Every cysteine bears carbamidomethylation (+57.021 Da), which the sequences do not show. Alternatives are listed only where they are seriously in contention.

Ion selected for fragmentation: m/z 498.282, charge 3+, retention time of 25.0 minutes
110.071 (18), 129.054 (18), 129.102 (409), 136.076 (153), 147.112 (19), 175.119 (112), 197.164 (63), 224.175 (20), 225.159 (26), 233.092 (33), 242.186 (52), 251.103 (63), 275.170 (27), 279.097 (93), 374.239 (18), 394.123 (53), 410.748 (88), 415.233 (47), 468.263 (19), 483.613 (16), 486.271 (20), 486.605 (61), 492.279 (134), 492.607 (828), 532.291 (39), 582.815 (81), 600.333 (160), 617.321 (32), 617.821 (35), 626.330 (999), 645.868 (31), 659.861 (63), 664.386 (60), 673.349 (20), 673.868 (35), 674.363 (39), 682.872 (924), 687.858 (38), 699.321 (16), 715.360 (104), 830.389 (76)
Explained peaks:
- 110.071: H immonium
- 175.119: y1
- 224.175: b2-H2O
- 225.159: b2-NH3
- 242.186: b2
- 410.748: y7++
- 415.233: b7++
- 468.263: y8++
- 492.279: p-H2O+++
- 492.607: p-NH3+++
- 532.291: y9++
- 582.815: y10++
- 617.321: y11-H2O++
- 617.821: y11-NH3++
- 626.330: y11++
- 659.861: b12++
- 664.386: y6
- 673.349: b6
- 673.868: y12-H2O++
- 674.363: y12-NH3++
- 682.872: y12++
Proposed peptide: KLSTQDRPAAIHR (0.99)
Modified residues: none
Chemical formula: C63H109N23O19
Explained intensity: 71%
Bond coverage: 8 of 12
Precursor neutral mass: 1491.824 Da
Order not fixed by the main ion series: P8-H12

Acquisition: Taxonomy: Homo sapiens. The digest was prepared with trypsin. The technique used to fragment the peptides was HCD.